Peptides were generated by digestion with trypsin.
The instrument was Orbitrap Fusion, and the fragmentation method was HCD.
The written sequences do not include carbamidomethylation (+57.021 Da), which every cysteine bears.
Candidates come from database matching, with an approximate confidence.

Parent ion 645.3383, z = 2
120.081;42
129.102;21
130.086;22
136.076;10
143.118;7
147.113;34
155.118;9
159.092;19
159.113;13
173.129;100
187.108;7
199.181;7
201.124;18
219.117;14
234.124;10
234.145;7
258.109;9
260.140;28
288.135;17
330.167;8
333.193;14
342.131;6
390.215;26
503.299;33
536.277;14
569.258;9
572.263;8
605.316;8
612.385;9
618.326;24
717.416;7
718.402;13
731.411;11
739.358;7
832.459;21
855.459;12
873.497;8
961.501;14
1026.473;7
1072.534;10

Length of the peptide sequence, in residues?
The peptide has 11 residues.

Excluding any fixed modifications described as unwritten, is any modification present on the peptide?
No, nothing to report.

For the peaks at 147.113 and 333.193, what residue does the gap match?
Here the gap is 186.080, a match for tryptophan (W) with its residue mass of 186.079.

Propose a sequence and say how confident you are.
1) SIQETLDLGWK (prob. 99%)

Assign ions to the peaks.
129.102	y1-H2O
130.086	y1-NH3
147.113	y1
159.092	imm. W
173.129	a2
201.124	b2
258.109	int(QE)
330.167	int(TLD)
333.193	y2
390.215	y3
503.299	y4
536.277	y9-H2O²⁺
618.326	y5
731.411	y6
832.459	y7
961.501	y8
1072.534	y9-NH3

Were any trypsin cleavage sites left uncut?
The peptide contains none.

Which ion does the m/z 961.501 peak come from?
That's y8 at m/z 961.501, in other words the last 8 residues (ETLDLGWK), charge 1+.